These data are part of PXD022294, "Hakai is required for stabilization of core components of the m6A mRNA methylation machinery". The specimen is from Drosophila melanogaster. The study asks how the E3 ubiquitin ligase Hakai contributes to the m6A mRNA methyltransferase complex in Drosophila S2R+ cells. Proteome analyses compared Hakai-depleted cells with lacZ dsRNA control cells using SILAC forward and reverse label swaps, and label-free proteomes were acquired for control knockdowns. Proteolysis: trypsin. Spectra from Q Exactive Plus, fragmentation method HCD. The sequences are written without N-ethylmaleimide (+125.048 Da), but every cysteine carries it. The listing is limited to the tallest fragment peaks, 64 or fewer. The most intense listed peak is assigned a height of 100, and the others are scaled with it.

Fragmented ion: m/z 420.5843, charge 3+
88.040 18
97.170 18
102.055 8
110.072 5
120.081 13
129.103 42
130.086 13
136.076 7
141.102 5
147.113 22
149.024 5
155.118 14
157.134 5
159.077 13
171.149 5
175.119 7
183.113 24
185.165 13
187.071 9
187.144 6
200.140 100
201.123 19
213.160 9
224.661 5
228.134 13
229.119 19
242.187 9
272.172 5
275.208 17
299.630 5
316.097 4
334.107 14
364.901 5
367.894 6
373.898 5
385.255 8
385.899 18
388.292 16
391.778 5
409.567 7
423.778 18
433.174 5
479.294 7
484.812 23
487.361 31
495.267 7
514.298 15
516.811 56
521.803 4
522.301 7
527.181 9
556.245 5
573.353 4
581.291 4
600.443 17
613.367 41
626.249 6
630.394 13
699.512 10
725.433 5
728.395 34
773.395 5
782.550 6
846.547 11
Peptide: NIGEM[Oxidation]VLVLKK
Certainty: 0.99
Mods: oxidation on M5 | Calculated monoisotopic mass: 1258.7319 Da | Matched intensity: 50% | Bond coverage: 9 of 10 | Organism: Drosophila melanogaster
Interpreted peaks:
88.040 18 none
97.170 18 none
102.055 8 immonium E
110.072 5 none
120.081 13 none
129.103 42 y1-H2O
130.086 13 y1-NH3
136.076 7 none
141.102 5 none
147.113 22 y1
149.024 5 none
155.118 14 none
157.134 5 none
159.077 13 none
171.149 5 none
175.119 7 none
183.113 24 none
185.165 13 none
187.071 9 none
187.144 6 none
200.140 100 a2
201.123 19 none
213.160 9 none
224.661 5 none
228.134 13 b2
229.119 19 none
242.187 9 none
272.172 5 none
275.208 17 y2
299.630 5 none
316.097 4 internal GEM[Oxidation]-H2O
334.107 14 internal GEM[Oxidation]
364.901 5 none
367.894 6 none
373.898 5 none
385.255 8 none
385.899 18 none
388.292 16 y3
391.778 5 y7-CH4SO 2+
409.567 7 none
423.778 18 y7 2+
433.174 5 internal GEM[Oxidation]V
479.294 7 y8-H2O 2+
484.812 23 y9-CH4SO 2+
487.361 31 y4
495.267 7 none
514.298 15 none
516.811 56 y9 2+
521.803 4 none
522.301 7 none
527.181 9 none
556.245 5 none
573.353 4 y10 2+
581.291 4 none
600.443 17 y5
613.367 41 none
626.249 6 none
630.394 13 none
699.512 10 y6
725.433 5 none
728.395 34 none
773.395 5 none
782.550 6 y7-CH4SO
846.547 11 y7
Probably mixed in: IDVEIPR, 2+, precursor 421.24. Ions: y1 = 175.119, b2 = 229.119, y2 = 272.172, y3 = 385.255, y4 = 514.298, y5 = 613.367, y6 = 728.395